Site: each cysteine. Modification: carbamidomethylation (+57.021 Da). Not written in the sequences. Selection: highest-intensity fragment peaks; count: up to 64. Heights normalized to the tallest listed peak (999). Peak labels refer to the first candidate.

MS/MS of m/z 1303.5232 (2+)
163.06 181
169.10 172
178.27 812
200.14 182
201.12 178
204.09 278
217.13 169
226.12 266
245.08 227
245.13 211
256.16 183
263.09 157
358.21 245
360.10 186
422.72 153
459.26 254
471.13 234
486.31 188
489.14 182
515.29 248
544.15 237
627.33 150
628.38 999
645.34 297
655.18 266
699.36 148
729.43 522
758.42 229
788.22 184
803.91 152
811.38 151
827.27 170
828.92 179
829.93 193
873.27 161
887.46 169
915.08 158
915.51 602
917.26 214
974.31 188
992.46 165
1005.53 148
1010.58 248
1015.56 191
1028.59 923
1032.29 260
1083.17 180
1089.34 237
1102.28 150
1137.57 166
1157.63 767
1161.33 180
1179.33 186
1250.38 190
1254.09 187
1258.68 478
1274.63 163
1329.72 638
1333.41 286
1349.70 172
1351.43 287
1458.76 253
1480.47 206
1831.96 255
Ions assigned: nothing assigned
Peptide call: not identified
Precursor neutral mass: 2605.032 Da

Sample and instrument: Species in the dataset: Saccharomyces cerevisiae and Homo sapiens. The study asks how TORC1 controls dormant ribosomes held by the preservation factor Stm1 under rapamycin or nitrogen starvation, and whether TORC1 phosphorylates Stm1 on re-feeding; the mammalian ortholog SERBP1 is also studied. Spectra were acquired on Orbitrap Fusion Lumos.